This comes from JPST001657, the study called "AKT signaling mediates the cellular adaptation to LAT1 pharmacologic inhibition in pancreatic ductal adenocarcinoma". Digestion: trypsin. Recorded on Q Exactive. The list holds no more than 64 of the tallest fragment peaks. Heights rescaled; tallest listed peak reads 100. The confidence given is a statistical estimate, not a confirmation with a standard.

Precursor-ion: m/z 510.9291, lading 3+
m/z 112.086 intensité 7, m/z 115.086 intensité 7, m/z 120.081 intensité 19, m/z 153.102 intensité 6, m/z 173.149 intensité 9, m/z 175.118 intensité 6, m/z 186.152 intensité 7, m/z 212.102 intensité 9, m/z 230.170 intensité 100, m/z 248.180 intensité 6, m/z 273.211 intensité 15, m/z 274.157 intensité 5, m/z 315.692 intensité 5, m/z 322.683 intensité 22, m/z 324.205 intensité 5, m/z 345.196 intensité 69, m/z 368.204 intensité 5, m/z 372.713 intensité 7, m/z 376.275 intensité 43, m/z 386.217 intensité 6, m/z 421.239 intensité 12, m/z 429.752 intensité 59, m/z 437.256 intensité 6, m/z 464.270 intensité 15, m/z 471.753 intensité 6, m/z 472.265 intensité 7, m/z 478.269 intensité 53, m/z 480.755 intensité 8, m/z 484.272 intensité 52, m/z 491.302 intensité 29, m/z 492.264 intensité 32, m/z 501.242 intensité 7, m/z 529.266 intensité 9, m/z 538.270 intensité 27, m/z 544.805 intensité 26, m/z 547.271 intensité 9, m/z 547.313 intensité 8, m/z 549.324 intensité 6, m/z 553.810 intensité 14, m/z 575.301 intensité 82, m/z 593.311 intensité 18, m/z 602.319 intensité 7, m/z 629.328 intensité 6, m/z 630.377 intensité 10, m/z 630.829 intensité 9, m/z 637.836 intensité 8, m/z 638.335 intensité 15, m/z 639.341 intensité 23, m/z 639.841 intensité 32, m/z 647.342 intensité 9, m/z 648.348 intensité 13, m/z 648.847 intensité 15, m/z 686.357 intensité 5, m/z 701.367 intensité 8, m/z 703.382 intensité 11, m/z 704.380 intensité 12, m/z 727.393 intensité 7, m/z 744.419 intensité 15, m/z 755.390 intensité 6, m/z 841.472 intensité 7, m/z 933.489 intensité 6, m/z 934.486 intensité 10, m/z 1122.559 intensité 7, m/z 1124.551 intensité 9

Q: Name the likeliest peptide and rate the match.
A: [TMT6plex]-DFT[Phospho]PNRDK[TMT6plex]
Estimated probability: 0.99
Could also be: none found

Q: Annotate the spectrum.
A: 112.086 -> immonium R-NH3, 120.081 -> immonium F, 212.102 -> internal PN, 230.170 -> intact tag, 315.692 -> y3-NH3 2+, 324.205 -> y3 2+, 345.196 -> b1, 368.204 -> internal PNR, 372.713 -> y4-NH3 2+, 376.275 -> y1, 421.239 -> y5-NH3 2+, 429.752 -> y5 2+, 464.270 -> a2, 471.753 -> b6-H3PO4 2+, 478.269 -> prec-H3PO4 3+, 491.302 -> y2, 492.264 -> b2, 529.266 -> b7-H3PO4 2+, 544.805 -> y7-H3PO4 2+, 575.301 -> b3-H3PO4, 630.377 -> y3-NH3, 744.419 -> y4-NH3, 841.472 -> y5-NH3